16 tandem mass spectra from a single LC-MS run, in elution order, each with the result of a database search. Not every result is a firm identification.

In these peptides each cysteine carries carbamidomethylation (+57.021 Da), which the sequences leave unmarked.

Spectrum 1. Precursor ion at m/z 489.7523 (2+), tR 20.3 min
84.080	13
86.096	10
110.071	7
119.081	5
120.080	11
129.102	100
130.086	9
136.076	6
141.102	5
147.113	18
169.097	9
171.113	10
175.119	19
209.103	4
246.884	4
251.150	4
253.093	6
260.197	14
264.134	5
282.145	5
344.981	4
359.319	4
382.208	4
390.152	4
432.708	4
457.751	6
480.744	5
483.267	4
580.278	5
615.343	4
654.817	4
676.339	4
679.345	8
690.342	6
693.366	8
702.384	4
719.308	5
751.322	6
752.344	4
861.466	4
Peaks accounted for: no assignments
Possible identities: unassigned
Precursor neutral mass: 977.490 Da

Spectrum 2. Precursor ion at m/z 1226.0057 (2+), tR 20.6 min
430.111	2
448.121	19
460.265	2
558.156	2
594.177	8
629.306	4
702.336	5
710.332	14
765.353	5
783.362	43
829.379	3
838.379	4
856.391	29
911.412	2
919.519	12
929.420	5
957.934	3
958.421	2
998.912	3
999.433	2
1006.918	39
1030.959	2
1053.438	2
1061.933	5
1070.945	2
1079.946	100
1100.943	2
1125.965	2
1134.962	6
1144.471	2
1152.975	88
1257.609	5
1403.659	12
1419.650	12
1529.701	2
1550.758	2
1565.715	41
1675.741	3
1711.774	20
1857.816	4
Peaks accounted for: no assignments
Possible identities: unidentified
Precursor neutral mass: 2449.997 Da

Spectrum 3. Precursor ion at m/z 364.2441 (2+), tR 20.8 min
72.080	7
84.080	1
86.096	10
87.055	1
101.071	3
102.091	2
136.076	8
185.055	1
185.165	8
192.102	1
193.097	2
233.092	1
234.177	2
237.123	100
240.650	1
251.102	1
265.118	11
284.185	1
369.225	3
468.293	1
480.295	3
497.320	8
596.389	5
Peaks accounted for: no assignments
Possible identities: no confident match
Precursor neutral mass: 726.474 Da

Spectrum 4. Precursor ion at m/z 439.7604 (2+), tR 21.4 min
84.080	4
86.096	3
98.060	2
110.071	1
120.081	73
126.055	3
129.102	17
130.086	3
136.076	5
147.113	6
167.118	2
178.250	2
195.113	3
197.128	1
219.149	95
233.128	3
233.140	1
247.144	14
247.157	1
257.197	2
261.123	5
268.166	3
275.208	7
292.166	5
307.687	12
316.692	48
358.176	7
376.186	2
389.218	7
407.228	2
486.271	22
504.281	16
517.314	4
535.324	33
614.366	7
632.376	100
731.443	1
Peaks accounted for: 84.080: imm K-NH3; 120.081: imm F; 129.102: y1-H2O; 130.086: y1-NH3; 136.076: imm Y; 147.113: y1; 167.118: internal PP-CO; 195.113: internal PP; 197.128: internal VP; 219.149: a2; 233.128: internal PY-CO; 247.144: b2; 257.197: y2-H2O; 261.123: internal PY; 268.166: y4++; 275.208: y2; 292.166: internal YK; 316.692: y5++; 358.176: internal PPY; 389.218: internal PYK; 486.271: internal PPYK; 517.314: y4-H2O; 535.324: y4; 632.376: y5; 731.443: y6
Possible identities:
- FVPPYKK - 0.85
Cleavages seen: 5 of 6 | Precursor neutral mass: 877.506 Da

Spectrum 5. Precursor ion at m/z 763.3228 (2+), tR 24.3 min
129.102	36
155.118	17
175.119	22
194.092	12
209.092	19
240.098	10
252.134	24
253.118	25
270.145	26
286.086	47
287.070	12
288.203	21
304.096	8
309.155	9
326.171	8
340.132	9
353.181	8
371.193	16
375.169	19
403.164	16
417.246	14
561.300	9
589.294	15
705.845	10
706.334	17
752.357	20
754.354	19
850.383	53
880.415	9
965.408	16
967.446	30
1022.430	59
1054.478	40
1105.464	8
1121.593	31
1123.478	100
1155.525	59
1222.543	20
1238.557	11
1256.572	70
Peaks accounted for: no assignments
Possible identities: no reliable match
Precursor neutral mass: 1524.631 Da

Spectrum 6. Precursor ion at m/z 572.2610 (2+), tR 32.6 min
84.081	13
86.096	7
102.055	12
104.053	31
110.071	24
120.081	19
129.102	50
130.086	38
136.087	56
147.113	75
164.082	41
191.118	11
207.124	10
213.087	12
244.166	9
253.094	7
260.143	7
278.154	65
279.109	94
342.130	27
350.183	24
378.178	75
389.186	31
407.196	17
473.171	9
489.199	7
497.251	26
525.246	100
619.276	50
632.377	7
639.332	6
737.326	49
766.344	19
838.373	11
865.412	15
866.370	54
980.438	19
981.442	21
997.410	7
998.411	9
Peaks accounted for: no assignments
Possible identities: not identified
Precursor neutral mass: 1142.507 Da

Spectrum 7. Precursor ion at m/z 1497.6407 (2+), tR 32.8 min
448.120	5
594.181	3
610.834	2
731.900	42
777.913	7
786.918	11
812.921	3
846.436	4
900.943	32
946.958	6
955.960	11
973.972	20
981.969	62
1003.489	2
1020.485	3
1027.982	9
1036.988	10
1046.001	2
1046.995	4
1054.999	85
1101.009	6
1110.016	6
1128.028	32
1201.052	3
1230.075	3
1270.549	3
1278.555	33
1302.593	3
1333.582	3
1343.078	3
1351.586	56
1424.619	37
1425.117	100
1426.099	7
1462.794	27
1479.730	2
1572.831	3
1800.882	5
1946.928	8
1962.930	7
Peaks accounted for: no assignments
Possible identities: no reliable match
Precursor neutral mass: 2993.267 Da

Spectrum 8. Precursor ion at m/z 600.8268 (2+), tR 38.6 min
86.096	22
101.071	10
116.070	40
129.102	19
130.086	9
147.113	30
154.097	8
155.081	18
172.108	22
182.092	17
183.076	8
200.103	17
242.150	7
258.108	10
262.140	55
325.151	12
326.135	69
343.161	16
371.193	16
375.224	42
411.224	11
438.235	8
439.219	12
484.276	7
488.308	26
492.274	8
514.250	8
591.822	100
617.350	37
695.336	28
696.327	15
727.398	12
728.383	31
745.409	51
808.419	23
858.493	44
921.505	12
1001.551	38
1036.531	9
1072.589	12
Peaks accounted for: 86.096: imm L/I; 129.102: y1-H2O; 130.086: y1-NH3; 147.113: y1; 325.151: b3-H2O; 326.135: b3-NH3; 343.161: b3; 438.235: b4-H2O; 439.219: b4-NH3; 591.822: precursor-H2O++; 696.327: b6-H2O; 727.398: y6-H2O; 728.383: y6-NH3; 745.409: y6; 858.493: y7; 1036.531: b9-H2O
Possible identities:
- NVELEEINLK - 0.80
Precursor neutral mass: 1199.639 Da

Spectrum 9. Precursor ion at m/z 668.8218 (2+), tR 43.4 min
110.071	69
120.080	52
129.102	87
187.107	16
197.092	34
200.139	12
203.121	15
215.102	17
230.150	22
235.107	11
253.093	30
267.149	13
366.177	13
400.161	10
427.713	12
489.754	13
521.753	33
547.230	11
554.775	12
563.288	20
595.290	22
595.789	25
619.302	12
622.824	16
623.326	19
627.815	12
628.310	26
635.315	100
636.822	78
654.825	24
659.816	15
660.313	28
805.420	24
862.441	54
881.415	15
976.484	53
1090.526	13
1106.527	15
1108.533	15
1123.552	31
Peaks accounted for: no assignments
Possible identities: not identified
Precursor neutral mass: 1335.629 Da

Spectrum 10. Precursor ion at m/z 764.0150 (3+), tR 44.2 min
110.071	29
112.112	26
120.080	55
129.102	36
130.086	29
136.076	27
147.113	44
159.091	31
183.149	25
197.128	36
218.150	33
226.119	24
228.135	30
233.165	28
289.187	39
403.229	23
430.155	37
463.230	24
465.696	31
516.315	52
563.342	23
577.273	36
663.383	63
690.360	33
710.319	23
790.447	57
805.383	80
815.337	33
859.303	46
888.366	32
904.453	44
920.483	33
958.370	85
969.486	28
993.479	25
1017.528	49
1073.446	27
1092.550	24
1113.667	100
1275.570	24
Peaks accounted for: no assignments
Possible identities: no peptide assigned
Precursor neutral mass: 2289.023 Da

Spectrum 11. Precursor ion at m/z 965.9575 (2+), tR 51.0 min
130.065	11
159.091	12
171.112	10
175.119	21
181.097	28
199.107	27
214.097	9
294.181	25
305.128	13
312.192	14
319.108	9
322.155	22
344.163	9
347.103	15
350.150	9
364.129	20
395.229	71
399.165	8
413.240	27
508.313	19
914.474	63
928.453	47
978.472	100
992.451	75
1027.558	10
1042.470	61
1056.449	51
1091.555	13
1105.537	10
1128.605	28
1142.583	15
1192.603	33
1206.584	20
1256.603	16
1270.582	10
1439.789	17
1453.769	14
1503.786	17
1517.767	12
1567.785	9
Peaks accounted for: no assignments
Possible identities: unassigned
Precursor neutral mass: 1929.900 Da

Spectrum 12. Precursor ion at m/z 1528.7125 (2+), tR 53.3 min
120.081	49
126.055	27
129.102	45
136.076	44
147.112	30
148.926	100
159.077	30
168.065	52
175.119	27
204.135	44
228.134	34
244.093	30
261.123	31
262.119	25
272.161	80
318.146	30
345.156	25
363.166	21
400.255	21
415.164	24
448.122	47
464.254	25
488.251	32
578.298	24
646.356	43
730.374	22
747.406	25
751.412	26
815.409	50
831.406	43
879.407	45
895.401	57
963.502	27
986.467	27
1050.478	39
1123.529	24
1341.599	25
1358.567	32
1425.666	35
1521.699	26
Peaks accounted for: 120.081: imm F; 129.102: y1-H2O; 136.076: imm Y; 147.112: y1; 204.135: y2; 318.146: internal M[+15.9949]IG; 345.156: internal NFT-H2O; 363.166: internal NFT; 400.255: y4-CH4SO; 464.254: y4; 578.298: y5; 815.409: y8-CH4SO; 879.407: y8; 1050.478: y10; 1341.599: y13
Possible identities:
- SGILNFTSFASNETVFGYAGNGPM[+15.9949]NM[+15.9949]IGK - 0.90
Cleavages seen: 7 of 28 | Precursor neutral mass: 3055.410 Da

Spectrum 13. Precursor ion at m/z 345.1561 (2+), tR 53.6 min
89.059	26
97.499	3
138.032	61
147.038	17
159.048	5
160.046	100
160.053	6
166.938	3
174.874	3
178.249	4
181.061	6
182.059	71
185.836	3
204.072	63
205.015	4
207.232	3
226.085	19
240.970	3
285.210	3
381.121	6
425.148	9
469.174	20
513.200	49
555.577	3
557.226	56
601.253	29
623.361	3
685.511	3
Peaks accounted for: no assignments
Possible identities: no peptide assigned
Precursor neutral mass: 688.298 Da

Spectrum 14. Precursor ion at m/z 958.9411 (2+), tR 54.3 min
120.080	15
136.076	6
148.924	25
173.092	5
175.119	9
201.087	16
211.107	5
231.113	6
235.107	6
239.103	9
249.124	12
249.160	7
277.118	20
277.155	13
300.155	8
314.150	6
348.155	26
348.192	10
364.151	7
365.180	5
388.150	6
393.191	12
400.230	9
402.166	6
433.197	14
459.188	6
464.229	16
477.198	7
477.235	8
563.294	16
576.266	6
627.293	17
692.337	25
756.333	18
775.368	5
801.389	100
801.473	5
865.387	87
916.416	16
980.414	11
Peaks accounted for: no assignments
Possible identities: unidentified
Precursor neutral mass: 1915.868 Da

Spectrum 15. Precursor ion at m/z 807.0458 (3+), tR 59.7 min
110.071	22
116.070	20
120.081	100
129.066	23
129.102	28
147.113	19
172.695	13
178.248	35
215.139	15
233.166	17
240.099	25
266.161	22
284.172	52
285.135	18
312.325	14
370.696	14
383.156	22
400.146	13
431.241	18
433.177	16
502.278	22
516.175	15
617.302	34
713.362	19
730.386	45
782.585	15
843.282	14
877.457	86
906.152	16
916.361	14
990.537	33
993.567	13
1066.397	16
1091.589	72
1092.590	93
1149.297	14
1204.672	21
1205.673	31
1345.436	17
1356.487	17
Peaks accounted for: no assignments
Possible identities: none found
Precursor neutral mass: 2418.116 Da

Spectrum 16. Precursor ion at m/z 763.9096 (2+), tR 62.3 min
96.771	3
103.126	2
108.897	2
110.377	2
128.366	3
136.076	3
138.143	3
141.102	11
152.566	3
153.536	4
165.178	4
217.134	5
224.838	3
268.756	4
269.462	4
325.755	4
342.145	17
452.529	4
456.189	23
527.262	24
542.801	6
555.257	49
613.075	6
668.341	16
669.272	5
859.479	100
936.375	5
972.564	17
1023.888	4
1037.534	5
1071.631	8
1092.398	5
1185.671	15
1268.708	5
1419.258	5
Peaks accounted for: no assignments
Possible identities: no confident match
Precursor neutral mass: 1525.805 Da

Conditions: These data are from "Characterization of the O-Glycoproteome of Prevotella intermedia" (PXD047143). Sample from Prevotella intermedia ATCC 25611 = DSM 20706. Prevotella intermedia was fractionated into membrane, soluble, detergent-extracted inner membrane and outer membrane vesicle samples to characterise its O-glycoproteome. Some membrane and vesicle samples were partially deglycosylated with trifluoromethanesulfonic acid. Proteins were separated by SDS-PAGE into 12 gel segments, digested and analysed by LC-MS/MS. Sample details: strain: ATCC 25611. Proteins were proteolysed with trypsin. The spectra were recorded on Orbitrap Fusion Lumos.